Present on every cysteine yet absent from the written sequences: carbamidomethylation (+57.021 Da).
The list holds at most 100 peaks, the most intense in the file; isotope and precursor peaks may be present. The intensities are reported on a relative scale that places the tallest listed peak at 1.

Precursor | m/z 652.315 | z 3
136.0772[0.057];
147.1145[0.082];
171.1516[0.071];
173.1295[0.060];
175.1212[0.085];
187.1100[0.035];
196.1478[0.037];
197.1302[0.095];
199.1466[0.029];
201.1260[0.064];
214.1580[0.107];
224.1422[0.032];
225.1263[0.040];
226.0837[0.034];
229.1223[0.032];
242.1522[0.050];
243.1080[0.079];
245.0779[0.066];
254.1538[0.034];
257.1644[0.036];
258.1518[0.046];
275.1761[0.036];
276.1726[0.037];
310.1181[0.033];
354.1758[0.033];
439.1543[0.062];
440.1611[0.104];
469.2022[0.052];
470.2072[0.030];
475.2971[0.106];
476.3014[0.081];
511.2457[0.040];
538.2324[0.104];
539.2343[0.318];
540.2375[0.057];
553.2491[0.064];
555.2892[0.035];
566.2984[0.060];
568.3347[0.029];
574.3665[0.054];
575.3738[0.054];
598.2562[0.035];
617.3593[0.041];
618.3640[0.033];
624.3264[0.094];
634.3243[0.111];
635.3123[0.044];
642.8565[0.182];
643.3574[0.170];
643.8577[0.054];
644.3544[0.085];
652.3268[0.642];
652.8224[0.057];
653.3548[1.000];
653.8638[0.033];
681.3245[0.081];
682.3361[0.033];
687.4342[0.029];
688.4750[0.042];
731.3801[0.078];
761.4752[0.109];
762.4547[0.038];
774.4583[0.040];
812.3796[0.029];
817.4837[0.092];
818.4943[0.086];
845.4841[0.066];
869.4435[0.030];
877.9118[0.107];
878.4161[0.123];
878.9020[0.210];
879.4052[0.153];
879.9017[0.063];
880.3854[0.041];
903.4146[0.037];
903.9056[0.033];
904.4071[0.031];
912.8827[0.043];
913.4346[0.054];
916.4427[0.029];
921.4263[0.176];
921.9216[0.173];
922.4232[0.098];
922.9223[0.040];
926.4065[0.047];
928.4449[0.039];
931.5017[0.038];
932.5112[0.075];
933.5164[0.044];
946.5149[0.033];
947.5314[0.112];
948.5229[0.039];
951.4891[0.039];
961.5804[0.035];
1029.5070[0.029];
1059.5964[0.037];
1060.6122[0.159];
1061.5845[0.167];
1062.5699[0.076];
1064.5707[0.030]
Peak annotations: 175.1212 (y(1)); 566.2984 (y(4)); 681.3245 (y(5)); 812.3796 (y(6)); 926.4065 (y(7)); 877.9118 (y(14)(2+)); 921.4263 (y(15)(2+)); 201.1260 (b(2)); 1029.5070 (b(9)); 257.1644 (y(2)-NH3); 912.8827 (y(15)-NH3(2+)); 173.1295 (a(2)); 136.0772 (imm. Y); 878.4161 (y(14)(2+) M+1); 921.9216 (y(15)(2+) M+1); 922.4232 (y(15)(2+) M+2); 922.9223 (y(15)(2+) M+3)
First choice: ISTMRPDIDNMDEYVR
Confidence: confident
Runners-up: n/a
Mods: none | Matched intensity: 16% | Bond coverage: 7 of 15 | Protein's organism: Homo sapiens | Order taken from the database: T3-D9, E13-V15

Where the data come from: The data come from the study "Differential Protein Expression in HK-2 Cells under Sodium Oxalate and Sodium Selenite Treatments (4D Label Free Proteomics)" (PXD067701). Organism of origin: Homo sapiens. The sample: strain: HK-2; material: cells; treatment: sodium oxalate. The peptides result from digestion with trypsin. These are HCD spectra acquired on Q Exactive.